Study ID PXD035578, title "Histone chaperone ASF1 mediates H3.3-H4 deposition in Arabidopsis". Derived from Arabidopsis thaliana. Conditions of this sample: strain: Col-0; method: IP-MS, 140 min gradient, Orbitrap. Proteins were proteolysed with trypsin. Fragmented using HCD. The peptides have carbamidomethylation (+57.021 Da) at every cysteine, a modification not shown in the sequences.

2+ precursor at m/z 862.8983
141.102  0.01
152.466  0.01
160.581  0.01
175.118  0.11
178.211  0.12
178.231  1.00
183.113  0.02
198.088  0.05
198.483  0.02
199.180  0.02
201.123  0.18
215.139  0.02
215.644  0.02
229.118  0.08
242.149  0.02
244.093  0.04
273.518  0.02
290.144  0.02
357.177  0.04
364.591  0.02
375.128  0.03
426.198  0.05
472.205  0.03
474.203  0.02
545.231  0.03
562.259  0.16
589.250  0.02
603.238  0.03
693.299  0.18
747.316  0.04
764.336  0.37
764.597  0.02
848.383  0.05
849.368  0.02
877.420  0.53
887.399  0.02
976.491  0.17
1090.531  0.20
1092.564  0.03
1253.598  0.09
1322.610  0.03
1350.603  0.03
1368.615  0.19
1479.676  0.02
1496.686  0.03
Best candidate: DLQS(fo)YNVIAMGSQDR
Certainty: fairly confident, 90%
Other candidates: none
Mods: formylation on S4
Calculated monoisotopic mass: 1723.7835 Da
Mass error: -0.9 ppm
Matched intensity: 61%
Bonds covered: 11 of 14
Order taken from the database: D1-L2, G11-Q13
Identified fragments:
141.102  0.01 unassigned
152.466  0.01 unassigned
160.581  0.01 unassigned
175.118  0.11 y1
178.211  0.12 unassigned
178.231  1.00 unassigned
183.113  0.02 unassigned
198.088  0.05 unassigned
198.483  0.02 unassigned
199.180  0.02 unassigned
201.123  0.18 a2
215.139  0.02 unassigned
215.644  0.02 unassigned
229.118  0.08 b2
242.149  0.02 internal LQ
244.093  0.04 internal QS(fo)
273.518  0.02 unassigned
290.144  0.02 y2
357.177  0.04 b3
364.591  0.02 unassigned
375.128  0.03 unassigned
426.198  0.05 unassigned
472.205  0.03 b4
474.203  0.02 unassigned
545.231  0.03 y5-17
562.259  0.16 y5
589.250  0.02 unassigned
603.238  0.03 unassigned
693.299  0.18 y6
747.316  0.04 y7-17
764.336  0.37 y7
764.597  0.02 unassigned
848.383  0.05 b7
849.368  0.02 unassigned
877.420  0.53 y8
887.399  0.02 unassigned
976.491  0.17 y9
1090.531  0.20 y10
1092.564  0.03 unassigned
1253.598  0.09 y11
1322.610  0.03 unassigned
1350.603  0.03 y12-18
1368.615  0.19 y12
1479.676  0.02 unassigned
1496.686  0.03 y13